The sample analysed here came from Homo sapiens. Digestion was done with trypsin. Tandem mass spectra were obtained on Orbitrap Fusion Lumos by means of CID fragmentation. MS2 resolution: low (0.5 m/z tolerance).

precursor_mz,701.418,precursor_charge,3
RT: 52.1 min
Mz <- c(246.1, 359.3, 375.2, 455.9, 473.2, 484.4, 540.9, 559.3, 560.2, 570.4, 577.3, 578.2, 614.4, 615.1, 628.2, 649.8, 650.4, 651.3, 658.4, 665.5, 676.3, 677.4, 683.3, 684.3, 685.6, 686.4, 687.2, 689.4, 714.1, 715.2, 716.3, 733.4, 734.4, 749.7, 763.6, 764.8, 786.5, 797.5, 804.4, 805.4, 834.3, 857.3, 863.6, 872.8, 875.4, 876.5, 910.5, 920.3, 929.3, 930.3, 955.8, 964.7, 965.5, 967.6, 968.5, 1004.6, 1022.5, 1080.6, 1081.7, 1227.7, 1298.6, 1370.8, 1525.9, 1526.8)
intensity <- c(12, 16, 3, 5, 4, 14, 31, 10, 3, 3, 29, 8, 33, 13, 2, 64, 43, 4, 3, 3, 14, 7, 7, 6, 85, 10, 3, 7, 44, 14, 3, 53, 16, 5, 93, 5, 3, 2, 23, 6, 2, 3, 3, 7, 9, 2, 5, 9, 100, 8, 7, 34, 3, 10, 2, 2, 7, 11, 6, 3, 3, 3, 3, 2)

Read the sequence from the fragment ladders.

The precursor appears at m/z 701.418 with charge 3+; its neutral mass is 2101.232 Da.

Start at 19.018 (water plus a proton) and follow the y series from the C-terminus:
y2 246.1: +227.1 = possibly A + R, or L/I + N, or Q + V
y3 359.3: +113.2 = L/I
y? 577.3: +218.0 = possibly A + F, or A + M(+15.99), or C + D, or M + S
y? 676.3: +99.0 = V
y? 733.4: +57.1 = G
y? 804.4: +71.0 = A
y? 875.4: +71.0 = A
y? 1022.5: +147.1 = F
Taking the last y ion from MH+ leaves 1079.7 = a gap that this step does not resolve

b-ion series, N-terminus onward, starting at 1.007 (a proton):
b? 570.4: +569.4 = a gap that this step does not resolve
b? 683.3: +112.9 = L/I
b? 797.5: +114.2 = N
b? 910.5: +113.0 = L/I
b? 967.6: +57.1 = G
b? 1080.6: +113.0 = L/I
b? 1227.7: +147.1 = F
b? 1298.6: +70.9 = A
b? 1525.9: +227.3 = possibly A + R, or L/I + N, or Q + V

Partial sequence: [gap 569.4]LNLGLFAAGV[gap 218.0]L[gap 227.1]. L = Leu or Ile.

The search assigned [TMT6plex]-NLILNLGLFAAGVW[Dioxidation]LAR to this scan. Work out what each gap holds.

569.4 Da is [TMT6plex]-NLI, whose residues add up to 569.374.
218.0 Da is W[Dioxidation], whose residues add up to 218.069.
227.1 Da is AR, whose residues add up to 227.138.
Total: 2101.225 Da calculated, 2101.232 Da from the precursor.

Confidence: probable, 90%
Annotated peaks: y2 (246.1); y3 (359.3); y4 (577.3); y5 (676.3); y6 (733.4); y7 (804.4); y8 (875.4); y9 (1022.5); b3 (570.4); b4 (683.3); b5 (797.5); b6 (910.5); b7 (967.6); b7++ (484.4); b8 (1080.6); b8++ (540.9); b9 (1227.7); b9++ (614.4); b10 (1298.6); b10++ (649.8); b11++ (685.6); b12++ (714.1); b13 (1525.9); b13++ (763.6); b15++ (929.3); b16++ (964.7); y4-H2O (559.3); y5-H2O (658.4); b14-H2O++ (863.6); b15-H2O++ (920.3); y4 13C (578.2); y5 13C (677.4); y6 13C (734.4); y7 13C (805.4); y8 13C (876.5); b7 13C (968.5); b8 13C (1081.7); b13 13C (1526.8)